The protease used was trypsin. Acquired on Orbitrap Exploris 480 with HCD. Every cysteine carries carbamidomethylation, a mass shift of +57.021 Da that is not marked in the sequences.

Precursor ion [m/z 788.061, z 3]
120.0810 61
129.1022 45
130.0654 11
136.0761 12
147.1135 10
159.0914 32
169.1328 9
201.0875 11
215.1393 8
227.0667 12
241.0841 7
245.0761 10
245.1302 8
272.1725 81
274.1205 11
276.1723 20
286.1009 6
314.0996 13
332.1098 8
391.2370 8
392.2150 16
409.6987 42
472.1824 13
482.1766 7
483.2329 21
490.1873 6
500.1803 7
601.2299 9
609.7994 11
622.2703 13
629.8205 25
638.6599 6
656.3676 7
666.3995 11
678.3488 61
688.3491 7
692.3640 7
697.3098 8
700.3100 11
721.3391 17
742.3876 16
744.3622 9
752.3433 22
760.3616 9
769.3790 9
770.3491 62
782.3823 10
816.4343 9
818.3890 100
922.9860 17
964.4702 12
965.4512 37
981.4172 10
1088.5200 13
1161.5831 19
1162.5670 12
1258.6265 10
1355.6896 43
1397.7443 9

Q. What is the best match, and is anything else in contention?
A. EDSWTLFKPPPVFPVDN[+0.9840]SSAK 0.98

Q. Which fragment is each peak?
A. y1 +K at 147.1135 | y4 +SSA at 392.2150 | y6 +DN[+0.9840] at 622.2703 | y7 +V at 721.3391 | y8 +P at 818.3890 | y8++ at 409.6987 | y9 +F at 965.4512 | y9++ at 483.2329 | y11 +PV at 1161.5831 | y12 +P at 1258.6265 | y12++ at 629.8205 | y13 +P at 1355.6896 | y13++ at 678.3488 | y14++ +K at 742.3876 | y17++ +TLF at 922.9860 | b2 +ED at 245.0761 | b3 +S at 332.1098 | y1-H2O at 129.1022 | b2-H2O at 227.0667 | b3-H2O at 314.0996 | b4-H2O at 500.1803 | b5-H2O at 601.2299 | parent-NH3+++ at 782.3823 | internal TL at 215.1393 | internal FP at 245.1302 | internal SW at 274.1205 | internal FK at 276.1723 | internal PPPV at 391.2370 | F immonium at 120.0810 | W immonium at 159.0914

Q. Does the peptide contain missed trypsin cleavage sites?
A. Missed cleavages: none.

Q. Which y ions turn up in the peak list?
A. y1, y4, y6, y7, y8, y9, y11, y12, y13, y14 and y17.

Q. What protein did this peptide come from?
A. FMR1-interacting protein NUFIP2 (Nufip2, Q5F2E7), residues 331 to 351.